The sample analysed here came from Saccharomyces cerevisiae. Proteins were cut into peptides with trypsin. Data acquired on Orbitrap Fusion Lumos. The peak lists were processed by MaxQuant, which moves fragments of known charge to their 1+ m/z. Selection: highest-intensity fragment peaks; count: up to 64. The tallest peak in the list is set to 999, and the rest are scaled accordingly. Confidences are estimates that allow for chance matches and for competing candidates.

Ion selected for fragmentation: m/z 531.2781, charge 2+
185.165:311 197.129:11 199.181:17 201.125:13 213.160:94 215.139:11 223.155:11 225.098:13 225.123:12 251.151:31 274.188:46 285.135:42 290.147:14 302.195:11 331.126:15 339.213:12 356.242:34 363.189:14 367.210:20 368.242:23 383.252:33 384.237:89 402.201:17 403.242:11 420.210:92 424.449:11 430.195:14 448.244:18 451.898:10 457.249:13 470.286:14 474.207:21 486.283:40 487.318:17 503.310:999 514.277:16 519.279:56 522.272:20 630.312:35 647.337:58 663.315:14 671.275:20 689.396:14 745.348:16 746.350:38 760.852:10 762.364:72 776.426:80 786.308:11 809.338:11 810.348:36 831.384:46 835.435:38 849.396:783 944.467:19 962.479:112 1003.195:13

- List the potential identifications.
  VLSDQVGSEK, very high, 99%

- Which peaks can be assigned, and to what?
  [(185.165, "a2"), (201.125, "internal LS"), (213.160, "b2"), (331.126, "internal SDQ"), (363.189, "y3"), (402.201, "y4-H2O"), (420.210, "y4"), (430.195, "internal SDQV"), (519.279, "y5"), (522.272, "precursor-H2O²⁺"), (630.312, "y6-NH3"), (647.337, "y6"), (762.364, "y7"), (831.384, "y8-H2O"), (849.396, "y8"), (944.467, "y9-H2O"), (962.479, "y9")]

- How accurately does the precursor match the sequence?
  A theoretical m/z of 531.2773 puts the error at +1.5 ppm.

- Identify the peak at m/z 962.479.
  Identity of m/z 962.479: y9 - the last 9 residues (LSDQVGSEK), charge 1+.

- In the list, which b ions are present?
  b2.

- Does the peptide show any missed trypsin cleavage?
  Zero.